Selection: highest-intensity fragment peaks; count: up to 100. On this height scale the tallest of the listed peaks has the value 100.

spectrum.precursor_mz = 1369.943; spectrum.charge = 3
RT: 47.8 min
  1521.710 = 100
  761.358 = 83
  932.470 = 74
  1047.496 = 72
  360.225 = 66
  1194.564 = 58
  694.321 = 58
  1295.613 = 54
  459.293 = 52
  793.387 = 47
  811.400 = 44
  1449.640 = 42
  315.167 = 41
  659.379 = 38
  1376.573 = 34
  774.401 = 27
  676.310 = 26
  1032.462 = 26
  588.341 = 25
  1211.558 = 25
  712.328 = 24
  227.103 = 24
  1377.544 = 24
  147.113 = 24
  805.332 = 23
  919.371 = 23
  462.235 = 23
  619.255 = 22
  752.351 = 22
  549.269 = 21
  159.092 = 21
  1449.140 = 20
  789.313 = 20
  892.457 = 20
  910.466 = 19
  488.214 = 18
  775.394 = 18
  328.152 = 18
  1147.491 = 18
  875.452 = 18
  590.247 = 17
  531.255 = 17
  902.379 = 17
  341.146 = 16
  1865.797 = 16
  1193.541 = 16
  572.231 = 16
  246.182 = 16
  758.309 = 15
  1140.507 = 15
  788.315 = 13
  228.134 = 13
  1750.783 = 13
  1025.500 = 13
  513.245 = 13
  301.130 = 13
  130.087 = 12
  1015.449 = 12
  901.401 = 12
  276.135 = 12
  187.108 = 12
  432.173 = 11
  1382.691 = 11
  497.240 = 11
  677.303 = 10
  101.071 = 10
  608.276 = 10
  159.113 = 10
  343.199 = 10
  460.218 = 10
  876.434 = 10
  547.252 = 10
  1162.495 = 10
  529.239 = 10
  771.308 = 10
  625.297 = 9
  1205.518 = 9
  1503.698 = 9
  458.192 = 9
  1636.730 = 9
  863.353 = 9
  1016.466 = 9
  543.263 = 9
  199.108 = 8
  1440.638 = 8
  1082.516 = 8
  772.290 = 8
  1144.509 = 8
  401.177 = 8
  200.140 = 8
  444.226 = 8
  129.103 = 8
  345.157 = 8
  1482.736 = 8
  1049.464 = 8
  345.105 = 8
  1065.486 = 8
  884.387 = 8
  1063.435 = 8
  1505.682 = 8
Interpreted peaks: 1521.71 y14; 761.36 y14(2+); 932.47 y9; 1047.50 y10; 360.23 y3; 1194.56 y11; 694.32 b6-H2O; 1295.61 y12; 459.29 y4; 793.39 b7-H2O; 811.40 b7; 1449.64 y26(2+) M+1; 315.17 b3; 659.38 y6; 774.40 y7; 588.34 y5; 1211.56 b11; 712.33 b6; 227.10 int. EP; 147.11 y1; 805.33 int. PENFMW; 462.24 b4; 619.26 int. PENFM; 752.35 y14-H2O(2+); 549.27 b5; 159.09 immonium W; 1449.14 y26(2+); 892.46 b8-H2O; 910.47 b8; 488.21 int. PENF; 328.15 int. PET; 875.45 y8; 590.25 int. PETFD; 531.26 b5-H2O; 341.15 int. PEN; 1865.80 y18; 1193.54 b11-H2O; 246.18 y2; 228.13 int. VQ; 1750.78 y17; 1025.50 b9; 301.13 int. WN; 130.09 y1-NH3; 276.14 int. QF; 187.11 b2; 432.17 int. MWN; 497.24 int. FSYV; 101.07 immonium Q; 159.11 a2; 343.20 y3-NH3; 529.24 int. WNID; 1503.70 y14-H2O; 1636.73 y15; 199.11 int. EP-CO; 1082.52 b10; 200.14 int. VQ-CO; 444.23 b4-H2O; 129.10 y1-H2O; 345.11 int. DGGD; 1065.49 b10-NH3
Candidate: SVQFSYVVDGEPENFMWNIDGGDPETFDGTDAEVNVK
Probability: 0.99
Not ruled out: none
Mods: none
Molecular formula: C181H259N43O65S
Calculated mass: 4106.8004 Da
Explained intensity: 75%
Backbone bonds with an ion: 26 of 36
Source protein: PKD/Chitinase domain-containing protein (Celly_2489, F0RI25)
Location: 166-202
Species: Cellulophaga lytica
Measured neutral mass: 4106.807 Da
Residues the ladder does not order: S1-V2, P12-I19, P24-E25

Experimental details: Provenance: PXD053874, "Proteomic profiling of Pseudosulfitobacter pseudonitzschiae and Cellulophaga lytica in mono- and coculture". The study's record names Cellulophaga lytica and Pseudosulfitobacter pseudonitzschiae. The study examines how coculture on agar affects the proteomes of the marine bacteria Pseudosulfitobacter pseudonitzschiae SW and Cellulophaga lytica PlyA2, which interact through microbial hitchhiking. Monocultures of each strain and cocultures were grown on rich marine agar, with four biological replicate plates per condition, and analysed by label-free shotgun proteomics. Experimental condition: material: cells from agar colonies; medium: RMAR agar (1.2% agar). enzyme=trypsin. MS2 spectra: HCD, acquired on Orbitrap Exploris 480.